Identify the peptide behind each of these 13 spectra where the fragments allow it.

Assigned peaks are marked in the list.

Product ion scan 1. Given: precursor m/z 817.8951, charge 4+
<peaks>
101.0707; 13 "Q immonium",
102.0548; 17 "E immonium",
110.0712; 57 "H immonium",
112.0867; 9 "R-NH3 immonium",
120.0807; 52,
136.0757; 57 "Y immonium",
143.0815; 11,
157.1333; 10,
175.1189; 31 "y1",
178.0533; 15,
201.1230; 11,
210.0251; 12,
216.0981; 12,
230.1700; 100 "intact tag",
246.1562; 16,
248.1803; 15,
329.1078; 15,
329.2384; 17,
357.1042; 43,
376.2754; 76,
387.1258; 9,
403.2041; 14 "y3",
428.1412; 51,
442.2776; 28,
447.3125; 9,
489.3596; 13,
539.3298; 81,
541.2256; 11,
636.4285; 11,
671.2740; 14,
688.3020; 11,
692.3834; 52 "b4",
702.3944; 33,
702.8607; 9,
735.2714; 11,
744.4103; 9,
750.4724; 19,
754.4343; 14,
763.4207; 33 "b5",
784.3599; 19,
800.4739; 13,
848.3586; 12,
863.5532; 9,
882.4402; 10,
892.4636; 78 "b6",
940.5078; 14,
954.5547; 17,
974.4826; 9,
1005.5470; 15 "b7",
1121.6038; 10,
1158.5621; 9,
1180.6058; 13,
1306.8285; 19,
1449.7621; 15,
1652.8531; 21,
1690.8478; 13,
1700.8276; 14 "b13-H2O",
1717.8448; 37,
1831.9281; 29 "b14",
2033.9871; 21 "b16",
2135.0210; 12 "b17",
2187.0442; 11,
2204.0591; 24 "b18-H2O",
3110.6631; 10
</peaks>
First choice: (+229.16)-ALYDAELSQMQ(+0.98)THISDTSVVLSMDNNR
Posterior probability: 0.40
Other candidates: (+229.16)-ALYDAELSQ(+0.98)MQTHISDTSVVLSMDNNR 0.30; (+229.16)-ALYDAELSQMQTHISDTSVVLSMDNNR with an M+1 precursor 0.05

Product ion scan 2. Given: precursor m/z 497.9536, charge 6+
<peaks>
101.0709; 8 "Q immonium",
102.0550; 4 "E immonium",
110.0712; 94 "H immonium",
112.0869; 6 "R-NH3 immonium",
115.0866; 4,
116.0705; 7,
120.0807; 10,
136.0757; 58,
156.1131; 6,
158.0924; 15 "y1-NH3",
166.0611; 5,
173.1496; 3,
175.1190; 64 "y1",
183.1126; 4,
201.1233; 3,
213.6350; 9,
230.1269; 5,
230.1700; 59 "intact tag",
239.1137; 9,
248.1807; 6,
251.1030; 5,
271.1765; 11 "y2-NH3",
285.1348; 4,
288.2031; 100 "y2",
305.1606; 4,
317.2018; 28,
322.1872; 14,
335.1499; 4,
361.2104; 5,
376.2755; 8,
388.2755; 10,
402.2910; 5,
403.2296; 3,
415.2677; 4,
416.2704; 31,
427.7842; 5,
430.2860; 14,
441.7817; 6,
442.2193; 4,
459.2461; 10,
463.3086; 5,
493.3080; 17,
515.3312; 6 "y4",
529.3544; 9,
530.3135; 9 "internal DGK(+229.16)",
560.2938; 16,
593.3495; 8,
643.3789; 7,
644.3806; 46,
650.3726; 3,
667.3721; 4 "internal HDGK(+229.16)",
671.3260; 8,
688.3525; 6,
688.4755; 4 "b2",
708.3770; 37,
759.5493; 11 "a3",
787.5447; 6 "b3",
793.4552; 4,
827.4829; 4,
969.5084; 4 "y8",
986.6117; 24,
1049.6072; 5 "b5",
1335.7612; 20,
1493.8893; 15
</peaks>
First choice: (+229.16)-TK(+229.16)VM(+15.99)DVHDGK(+229.16)VVSTHEQVLR with an M+1 precursor
Posterior probability: 0.90
Other candidates: none

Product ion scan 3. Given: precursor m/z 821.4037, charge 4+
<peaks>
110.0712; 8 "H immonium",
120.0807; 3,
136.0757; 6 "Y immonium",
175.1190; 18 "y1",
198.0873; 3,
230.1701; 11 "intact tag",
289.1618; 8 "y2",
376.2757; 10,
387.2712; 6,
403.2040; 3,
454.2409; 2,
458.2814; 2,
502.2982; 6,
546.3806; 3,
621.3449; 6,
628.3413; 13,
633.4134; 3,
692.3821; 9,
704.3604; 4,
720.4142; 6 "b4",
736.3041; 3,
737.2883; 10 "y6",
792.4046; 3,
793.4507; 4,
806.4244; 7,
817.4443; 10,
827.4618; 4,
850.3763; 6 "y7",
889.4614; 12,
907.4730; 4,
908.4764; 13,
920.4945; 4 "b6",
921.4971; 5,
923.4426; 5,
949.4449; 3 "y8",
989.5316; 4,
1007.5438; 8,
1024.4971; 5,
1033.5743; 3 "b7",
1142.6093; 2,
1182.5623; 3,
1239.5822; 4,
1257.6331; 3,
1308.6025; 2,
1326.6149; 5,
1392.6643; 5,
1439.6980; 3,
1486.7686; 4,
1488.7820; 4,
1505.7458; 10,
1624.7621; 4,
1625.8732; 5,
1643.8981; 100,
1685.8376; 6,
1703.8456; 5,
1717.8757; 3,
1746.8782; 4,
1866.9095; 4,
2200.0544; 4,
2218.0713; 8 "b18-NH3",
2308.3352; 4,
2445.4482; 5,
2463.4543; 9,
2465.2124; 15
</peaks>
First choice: (+229.16)-VLYDAELSQMQTHVSDTSVVLSMDN(+0.98)NR
Posterior probability: 0.60
Other candidates: (+229.16)-VLYDAELSQMQTHVSDTSVVLSMDNN(+0.98)R 0.05; (+229.16)-VLYDAELSQMQTHVSDTSVVLSMDNNR with an M+1 precursor 0.05

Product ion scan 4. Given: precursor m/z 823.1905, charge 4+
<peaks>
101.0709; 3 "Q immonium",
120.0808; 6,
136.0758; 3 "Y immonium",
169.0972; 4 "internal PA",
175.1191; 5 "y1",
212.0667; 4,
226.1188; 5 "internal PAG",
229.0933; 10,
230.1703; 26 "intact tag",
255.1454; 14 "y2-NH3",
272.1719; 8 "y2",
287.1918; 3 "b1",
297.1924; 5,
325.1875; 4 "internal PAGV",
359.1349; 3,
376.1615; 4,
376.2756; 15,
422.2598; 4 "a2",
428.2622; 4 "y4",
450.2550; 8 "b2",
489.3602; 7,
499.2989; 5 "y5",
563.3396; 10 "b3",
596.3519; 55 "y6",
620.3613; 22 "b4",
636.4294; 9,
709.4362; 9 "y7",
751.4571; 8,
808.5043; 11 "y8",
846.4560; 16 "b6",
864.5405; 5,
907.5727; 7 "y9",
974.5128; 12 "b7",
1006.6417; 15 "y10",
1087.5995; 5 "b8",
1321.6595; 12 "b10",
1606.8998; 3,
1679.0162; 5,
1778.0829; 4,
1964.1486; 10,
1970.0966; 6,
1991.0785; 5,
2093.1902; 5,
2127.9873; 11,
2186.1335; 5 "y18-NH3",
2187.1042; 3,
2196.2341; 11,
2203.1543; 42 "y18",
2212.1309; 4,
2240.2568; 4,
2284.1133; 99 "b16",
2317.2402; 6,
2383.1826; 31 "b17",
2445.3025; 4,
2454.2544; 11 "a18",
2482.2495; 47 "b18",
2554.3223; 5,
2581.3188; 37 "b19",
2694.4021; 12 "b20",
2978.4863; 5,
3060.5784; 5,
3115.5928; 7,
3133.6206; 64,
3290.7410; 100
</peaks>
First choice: (+229.16)-GYLGPEQLPDC(+57.02)LK(+229.16)GC(+57.02)DVVVIPAGVPR and a sodium ion in place of a proton (+21.982 Da), position not fixed by the fragments
Posterior probability: 0.90
Other candidates: none

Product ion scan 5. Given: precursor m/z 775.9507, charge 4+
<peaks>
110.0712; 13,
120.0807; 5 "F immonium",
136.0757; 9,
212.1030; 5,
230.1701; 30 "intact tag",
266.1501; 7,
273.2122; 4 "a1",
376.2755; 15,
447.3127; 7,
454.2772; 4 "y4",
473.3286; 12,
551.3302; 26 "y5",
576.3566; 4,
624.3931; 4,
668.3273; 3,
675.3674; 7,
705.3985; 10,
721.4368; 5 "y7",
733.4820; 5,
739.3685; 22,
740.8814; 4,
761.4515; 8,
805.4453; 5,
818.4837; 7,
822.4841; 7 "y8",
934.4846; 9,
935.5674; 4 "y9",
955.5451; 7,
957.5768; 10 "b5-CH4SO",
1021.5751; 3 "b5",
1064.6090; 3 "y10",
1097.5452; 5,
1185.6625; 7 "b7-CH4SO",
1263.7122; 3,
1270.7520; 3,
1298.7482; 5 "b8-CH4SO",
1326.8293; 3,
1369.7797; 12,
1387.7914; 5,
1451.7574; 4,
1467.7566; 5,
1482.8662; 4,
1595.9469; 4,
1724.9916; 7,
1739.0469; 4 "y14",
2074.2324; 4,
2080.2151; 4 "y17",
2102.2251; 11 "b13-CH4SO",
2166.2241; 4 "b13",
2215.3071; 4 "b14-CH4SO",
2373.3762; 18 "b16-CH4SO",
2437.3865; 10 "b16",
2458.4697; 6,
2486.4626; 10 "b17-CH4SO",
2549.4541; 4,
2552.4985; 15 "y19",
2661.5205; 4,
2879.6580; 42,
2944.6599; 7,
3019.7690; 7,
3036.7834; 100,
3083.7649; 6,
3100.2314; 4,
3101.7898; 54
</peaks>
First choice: (+229.16)-AM(+15.99)TK(+229.16)DNNLLGK(+229.16)FELTGIPPAPR(+14.02)
Posterior probability: 0.35
Other candidates: none

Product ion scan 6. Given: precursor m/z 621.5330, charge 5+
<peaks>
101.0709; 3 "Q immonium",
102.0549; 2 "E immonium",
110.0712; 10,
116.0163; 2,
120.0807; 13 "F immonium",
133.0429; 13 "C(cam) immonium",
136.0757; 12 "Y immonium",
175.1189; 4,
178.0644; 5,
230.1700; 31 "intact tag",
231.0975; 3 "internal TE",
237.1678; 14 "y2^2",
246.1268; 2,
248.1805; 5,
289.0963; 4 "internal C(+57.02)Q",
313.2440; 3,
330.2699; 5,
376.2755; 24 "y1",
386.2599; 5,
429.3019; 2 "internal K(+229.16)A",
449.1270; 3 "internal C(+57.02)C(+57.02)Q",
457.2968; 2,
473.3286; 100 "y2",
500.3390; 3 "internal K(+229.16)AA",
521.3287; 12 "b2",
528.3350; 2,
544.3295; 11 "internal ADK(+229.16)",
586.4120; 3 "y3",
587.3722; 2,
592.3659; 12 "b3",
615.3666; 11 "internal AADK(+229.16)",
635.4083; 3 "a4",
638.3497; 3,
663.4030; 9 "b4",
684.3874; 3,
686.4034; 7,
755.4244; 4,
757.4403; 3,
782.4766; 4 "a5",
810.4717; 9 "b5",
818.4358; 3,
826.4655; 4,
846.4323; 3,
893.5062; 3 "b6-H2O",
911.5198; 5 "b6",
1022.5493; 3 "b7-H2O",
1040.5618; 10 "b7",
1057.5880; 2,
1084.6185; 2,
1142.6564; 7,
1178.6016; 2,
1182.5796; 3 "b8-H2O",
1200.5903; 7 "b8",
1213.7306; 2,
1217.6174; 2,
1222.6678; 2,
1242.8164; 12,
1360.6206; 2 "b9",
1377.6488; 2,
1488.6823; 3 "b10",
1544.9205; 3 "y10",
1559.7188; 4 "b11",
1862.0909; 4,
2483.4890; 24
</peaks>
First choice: YK(+229.16)AAFTEC(+57.02)C(+57.02)QAADK(+229.16)AAC(+57.02)LLPK(+229.16)
Posterior probability: 0.99
Other candidates: none

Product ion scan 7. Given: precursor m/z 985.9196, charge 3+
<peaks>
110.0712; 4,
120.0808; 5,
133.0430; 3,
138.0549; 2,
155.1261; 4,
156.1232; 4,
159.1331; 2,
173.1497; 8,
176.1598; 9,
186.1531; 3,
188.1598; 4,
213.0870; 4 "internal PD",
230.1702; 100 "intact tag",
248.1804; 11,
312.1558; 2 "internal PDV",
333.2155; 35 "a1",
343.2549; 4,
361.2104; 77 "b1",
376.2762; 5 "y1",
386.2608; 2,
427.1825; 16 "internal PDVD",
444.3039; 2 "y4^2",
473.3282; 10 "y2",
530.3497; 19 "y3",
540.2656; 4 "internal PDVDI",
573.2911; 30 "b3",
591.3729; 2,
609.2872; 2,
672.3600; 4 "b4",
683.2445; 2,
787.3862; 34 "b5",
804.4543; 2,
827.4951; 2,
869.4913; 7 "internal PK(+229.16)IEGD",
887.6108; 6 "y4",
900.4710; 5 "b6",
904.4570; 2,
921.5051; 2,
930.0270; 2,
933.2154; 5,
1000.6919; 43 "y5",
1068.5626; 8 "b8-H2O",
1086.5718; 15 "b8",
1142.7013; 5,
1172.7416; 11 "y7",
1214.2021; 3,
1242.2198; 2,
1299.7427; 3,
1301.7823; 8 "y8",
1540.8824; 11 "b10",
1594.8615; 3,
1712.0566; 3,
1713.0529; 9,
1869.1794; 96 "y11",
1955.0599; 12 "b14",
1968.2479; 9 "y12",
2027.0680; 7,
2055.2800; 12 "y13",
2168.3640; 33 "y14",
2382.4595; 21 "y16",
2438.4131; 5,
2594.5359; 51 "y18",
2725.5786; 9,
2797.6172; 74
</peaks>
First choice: (+229.16)-MPDVDISVPK(+229.16)IEGDLK(+229.16)GPK(+229.16) with an M+1 precursor
Posterior probability: 0.99
Other candidates: none

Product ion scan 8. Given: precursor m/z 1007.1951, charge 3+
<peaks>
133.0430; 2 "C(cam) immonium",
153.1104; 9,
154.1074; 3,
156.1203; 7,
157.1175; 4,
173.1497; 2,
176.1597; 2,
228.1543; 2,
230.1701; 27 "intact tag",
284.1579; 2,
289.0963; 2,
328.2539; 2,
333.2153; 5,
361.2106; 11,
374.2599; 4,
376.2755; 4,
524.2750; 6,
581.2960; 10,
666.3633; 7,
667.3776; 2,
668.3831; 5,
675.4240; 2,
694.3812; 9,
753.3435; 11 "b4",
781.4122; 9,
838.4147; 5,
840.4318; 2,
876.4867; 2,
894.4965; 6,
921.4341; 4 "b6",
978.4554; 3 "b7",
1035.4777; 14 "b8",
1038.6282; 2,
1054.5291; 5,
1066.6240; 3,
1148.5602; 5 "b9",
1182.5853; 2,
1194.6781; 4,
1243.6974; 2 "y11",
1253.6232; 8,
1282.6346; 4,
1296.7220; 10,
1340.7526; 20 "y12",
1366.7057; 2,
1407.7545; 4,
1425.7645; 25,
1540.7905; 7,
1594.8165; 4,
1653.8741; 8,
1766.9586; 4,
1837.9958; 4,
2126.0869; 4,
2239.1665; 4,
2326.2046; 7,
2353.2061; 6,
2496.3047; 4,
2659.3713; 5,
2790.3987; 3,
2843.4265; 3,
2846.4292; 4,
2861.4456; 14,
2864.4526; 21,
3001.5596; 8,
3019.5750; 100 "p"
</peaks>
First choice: (+229.16)-FSC(+57.02)EPAGGLTSLTEPPK(+229.16)GPGFGVQAG
Posterior probability: 0.90
Other candidates: none

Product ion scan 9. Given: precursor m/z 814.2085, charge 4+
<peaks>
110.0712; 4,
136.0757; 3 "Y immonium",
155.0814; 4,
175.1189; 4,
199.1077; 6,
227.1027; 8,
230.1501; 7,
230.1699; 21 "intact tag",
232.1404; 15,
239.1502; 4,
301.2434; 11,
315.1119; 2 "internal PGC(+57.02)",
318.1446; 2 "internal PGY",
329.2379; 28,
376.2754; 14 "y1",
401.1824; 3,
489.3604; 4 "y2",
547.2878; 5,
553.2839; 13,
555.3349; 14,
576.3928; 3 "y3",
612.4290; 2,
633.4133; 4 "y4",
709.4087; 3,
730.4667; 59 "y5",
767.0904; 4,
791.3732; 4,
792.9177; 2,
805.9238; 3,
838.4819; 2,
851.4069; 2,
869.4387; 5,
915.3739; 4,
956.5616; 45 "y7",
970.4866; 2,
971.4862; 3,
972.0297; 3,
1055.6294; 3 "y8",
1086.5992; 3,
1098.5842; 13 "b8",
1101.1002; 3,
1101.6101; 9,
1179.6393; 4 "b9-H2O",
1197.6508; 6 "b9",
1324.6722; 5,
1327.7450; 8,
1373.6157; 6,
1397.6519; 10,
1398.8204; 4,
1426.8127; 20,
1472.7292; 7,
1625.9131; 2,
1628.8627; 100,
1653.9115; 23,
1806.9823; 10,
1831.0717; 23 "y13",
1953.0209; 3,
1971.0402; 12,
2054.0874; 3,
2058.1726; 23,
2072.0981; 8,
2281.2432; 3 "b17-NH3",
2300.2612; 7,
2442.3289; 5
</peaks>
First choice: VPEPGC(+57.02)TK(+229.16)VPEPGYTK(+229.16)VPEPGSIK(+229.16)
Posterior probability: 0.90
Other candidates: none

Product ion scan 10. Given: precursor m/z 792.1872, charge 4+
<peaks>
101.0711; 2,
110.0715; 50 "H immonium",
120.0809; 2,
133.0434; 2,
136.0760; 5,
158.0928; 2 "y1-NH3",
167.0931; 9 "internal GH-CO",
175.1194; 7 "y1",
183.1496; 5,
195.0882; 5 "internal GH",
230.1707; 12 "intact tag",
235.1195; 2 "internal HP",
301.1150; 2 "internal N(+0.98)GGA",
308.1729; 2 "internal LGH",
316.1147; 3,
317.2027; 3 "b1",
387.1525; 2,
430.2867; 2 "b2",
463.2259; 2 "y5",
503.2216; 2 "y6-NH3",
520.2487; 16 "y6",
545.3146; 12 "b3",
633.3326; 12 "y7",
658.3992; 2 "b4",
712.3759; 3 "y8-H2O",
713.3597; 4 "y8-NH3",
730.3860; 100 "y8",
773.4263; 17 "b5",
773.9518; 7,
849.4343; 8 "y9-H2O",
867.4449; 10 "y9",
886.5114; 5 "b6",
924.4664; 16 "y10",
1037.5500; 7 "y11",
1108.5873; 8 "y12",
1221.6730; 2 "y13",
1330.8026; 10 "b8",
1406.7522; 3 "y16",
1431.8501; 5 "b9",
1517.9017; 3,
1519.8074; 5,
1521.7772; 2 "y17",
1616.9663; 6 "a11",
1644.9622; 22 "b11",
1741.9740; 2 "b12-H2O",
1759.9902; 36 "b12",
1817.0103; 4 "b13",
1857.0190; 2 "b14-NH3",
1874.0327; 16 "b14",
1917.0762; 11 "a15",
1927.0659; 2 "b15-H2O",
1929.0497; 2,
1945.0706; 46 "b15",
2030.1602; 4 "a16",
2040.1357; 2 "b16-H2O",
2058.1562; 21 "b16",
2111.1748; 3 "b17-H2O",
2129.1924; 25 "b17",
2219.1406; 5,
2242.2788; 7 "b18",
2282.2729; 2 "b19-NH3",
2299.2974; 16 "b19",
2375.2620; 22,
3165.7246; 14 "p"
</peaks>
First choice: (+229.16)-SLDLDISK(+229.16)TNVN(+0.98)GGAIALGHPLGGSGSR
Posterior probability: 0.98
Other candidates: none

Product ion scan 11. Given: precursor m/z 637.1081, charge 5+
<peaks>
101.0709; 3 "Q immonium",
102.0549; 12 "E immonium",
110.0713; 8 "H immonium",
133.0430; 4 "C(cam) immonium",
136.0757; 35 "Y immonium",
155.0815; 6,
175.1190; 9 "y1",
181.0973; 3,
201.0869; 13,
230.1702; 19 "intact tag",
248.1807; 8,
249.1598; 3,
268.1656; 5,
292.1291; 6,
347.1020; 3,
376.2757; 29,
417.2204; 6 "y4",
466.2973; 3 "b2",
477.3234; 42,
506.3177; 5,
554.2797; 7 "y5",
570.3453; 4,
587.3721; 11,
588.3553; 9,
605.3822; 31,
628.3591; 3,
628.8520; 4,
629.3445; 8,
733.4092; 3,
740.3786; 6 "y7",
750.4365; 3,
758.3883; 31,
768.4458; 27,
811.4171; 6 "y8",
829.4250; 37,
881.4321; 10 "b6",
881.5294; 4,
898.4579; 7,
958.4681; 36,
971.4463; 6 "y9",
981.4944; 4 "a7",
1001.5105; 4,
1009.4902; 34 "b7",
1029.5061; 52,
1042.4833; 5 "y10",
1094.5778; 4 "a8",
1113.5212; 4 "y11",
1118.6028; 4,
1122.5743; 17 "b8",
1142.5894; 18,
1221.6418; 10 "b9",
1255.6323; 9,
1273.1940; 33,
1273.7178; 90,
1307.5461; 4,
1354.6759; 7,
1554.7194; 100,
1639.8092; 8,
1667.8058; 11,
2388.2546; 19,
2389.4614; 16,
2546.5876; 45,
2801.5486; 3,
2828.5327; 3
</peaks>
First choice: (+229.16)-HVN(+0.98)GQDQIVPGLYAC(+57.02)GEAAC(+57.02)ASVHGANR
Posterior probability: 0.85
Other candidates: none

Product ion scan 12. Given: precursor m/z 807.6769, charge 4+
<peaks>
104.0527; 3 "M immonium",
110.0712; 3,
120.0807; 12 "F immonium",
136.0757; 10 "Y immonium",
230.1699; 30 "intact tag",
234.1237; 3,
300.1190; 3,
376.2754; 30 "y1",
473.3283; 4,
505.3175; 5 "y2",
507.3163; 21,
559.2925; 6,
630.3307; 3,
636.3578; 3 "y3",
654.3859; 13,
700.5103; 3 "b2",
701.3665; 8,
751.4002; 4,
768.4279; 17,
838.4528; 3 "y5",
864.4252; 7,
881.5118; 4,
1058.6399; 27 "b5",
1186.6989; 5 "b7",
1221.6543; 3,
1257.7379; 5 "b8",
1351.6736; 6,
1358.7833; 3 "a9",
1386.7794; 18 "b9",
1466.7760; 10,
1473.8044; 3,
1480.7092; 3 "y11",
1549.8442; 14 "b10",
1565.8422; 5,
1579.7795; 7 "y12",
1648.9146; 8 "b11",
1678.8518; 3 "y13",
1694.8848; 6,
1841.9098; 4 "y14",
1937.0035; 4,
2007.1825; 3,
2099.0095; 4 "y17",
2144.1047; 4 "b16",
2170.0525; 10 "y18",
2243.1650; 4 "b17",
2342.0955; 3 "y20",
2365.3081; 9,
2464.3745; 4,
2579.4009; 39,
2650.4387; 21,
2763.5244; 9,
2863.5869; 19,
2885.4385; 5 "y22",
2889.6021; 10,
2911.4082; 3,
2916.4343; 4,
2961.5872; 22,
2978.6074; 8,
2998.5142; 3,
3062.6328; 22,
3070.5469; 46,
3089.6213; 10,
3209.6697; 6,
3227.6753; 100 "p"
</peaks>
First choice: (+229.16)-IK(+229.16)WGDAGAEYVVESTGVFTTMEK(+229.16) and a sodium ion in place of a proton (+21.982 Da), position not fixed by the fragments
Posterior probability: 0.90
Other candidates: none

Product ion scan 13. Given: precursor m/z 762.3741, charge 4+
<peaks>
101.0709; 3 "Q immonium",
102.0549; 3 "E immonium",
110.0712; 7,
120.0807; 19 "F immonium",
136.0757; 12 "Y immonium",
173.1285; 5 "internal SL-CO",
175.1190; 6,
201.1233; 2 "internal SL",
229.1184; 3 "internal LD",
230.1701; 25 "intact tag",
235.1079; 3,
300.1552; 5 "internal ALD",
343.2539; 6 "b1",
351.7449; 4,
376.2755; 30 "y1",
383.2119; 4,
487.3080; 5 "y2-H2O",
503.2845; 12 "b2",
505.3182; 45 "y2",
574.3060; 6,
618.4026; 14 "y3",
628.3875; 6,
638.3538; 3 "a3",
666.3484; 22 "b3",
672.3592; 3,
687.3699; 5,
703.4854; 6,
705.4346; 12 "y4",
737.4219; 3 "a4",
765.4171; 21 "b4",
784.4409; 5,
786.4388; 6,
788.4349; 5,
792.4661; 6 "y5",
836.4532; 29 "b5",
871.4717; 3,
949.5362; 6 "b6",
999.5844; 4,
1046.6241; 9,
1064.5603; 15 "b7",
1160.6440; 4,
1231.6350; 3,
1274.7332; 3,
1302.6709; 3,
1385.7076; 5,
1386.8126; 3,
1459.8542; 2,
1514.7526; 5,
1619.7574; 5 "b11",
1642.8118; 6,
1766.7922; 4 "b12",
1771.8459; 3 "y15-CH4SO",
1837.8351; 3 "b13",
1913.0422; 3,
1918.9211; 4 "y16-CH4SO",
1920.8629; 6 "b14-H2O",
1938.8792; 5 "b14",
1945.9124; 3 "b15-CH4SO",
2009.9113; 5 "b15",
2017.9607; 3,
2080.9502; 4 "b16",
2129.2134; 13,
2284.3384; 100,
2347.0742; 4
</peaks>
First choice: (+229.16)-LC(+57.02)YVALDFEQEM(+15.99)ATAASSSSLEK(+229.16) with a sodium ion in place of a proton (+21.982 Da) (unlocalised)
Posterior probability: 0.90
Other candidates: none

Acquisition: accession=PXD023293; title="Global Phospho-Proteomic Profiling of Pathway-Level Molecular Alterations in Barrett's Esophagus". The sample is from Homo sapiens. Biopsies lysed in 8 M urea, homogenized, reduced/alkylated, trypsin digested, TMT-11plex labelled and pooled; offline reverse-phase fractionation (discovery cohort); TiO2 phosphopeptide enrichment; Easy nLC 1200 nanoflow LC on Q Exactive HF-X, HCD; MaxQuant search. Proteolysis: trypsin. Recorded on Q Exactive HF-X. Fragment m/z values are singly charged equivalents where a charge could be assigned, and as recorded otherwise.